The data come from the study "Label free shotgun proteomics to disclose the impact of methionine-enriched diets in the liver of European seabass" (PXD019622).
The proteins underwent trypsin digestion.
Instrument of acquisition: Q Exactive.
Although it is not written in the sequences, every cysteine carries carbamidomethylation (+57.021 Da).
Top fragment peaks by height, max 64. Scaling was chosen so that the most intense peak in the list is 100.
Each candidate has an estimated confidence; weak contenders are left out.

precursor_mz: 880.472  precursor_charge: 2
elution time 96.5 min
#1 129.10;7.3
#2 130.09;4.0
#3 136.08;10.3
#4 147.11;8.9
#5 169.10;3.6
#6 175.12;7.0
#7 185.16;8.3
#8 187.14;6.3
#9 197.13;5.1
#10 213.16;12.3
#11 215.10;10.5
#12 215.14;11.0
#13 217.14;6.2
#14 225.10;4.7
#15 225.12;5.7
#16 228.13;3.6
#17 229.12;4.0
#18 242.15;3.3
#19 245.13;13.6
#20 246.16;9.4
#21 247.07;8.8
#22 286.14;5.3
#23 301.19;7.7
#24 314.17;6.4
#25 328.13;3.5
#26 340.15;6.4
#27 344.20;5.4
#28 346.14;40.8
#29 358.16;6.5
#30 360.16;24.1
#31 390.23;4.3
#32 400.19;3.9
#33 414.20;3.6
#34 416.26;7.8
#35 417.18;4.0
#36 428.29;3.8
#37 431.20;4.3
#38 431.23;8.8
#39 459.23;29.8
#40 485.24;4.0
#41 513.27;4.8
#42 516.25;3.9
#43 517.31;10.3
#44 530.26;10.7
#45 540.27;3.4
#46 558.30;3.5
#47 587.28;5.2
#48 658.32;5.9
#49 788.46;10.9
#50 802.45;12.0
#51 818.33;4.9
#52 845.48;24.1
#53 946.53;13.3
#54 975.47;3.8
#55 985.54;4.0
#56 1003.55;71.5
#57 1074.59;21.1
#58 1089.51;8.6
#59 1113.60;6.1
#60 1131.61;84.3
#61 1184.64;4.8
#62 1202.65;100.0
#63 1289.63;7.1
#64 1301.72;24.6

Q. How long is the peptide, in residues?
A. It has 19 residues.

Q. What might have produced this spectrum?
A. VDMLVAGAGTGGTITGIAR (confidence 99%)

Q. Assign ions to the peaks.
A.
  1202.65 y14
  1131.61 y13
  1003.55 y11
  346.14 b3
  459.23 b4
  1301.72 y15
  360.16 internal DML
  845.48 y9
  1074.59 y12
  245.13 internal ML
  946.53 y10
  213.16 internal LV
  215.14 internal TI
  788.46 y8
  215.10 b2
  517.31 y5
  246.16 y2
  247.07 internal DM
  431.23 a4
  185.16 internal LV-CO
  416.26 y4
  175.12 y1
  187.14 internal TI-CO
  217.14 internal ML-CO
  1113.60 y13-H2O
  344.20 internal MLV
  197.13 internal TI-H2O
  1184.64 y14-H2O
  985.54 y11-H2O
  228.13 internal VAG
  328.13 b3-H2O
  558.30 b5
  242.15 internal GIA